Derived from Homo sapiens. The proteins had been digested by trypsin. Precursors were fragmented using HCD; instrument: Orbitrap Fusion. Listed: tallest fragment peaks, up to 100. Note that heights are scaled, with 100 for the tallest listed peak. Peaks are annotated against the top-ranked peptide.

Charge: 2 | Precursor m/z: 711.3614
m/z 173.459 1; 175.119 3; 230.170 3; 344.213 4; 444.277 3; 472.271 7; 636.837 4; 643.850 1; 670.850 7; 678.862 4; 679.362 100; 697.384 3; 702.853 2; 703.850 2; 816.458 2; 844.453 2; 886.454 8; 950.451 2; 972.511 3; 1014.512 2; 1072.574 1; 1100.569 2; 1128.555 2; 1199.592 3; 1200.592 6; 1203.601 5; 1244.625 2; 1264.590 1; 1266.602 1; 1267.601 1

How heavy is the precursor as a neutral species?
Take the m/z, subtract 1.00728, multiply what remains by 2, and you get 1420.708 Da.

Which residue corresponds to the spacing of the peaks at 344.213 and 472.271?
gap=128.058; residue=glutamine (Q); residue mass=128.059

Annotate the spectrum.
{"175.119": "y(1) +R", "950.451": "y(7)", "344.213": "b(1) +[+229.1629]-N", "472.271": "b(2) +Q", "697.384": "b(4) +PQ", "844.453": "b(5) +F", "972.511": "b(6) +Q", "1100.569": "b(7) +Q", "886.454": "y(7)-CH4SO", "1014.512": "y(8)-CH4SO", "444.277": "a(2)", "816.458": "a(5)", "1072.574": "a(7)", "679.362": "parent-CH4SO++", "702.853": "parent-NH3++", "230.170": "intact tag"}

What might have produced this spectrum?
[+229.1629]-NQPQFQQM[+15.9949]R, 0.99

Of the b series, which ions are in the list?
b1, b2, b4, b5, b6 and b7.

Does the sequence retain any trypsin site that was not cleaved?
No, none.

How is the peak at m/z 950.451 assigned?
The peak at m/z 950.451 belongs to y(7), i.e. the last 7 residues (PQFQQMR), charge 1+.

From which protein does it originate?
UV excision repair protein RAD23 homolog B (RAD23B, P54727), residues 281 to 289.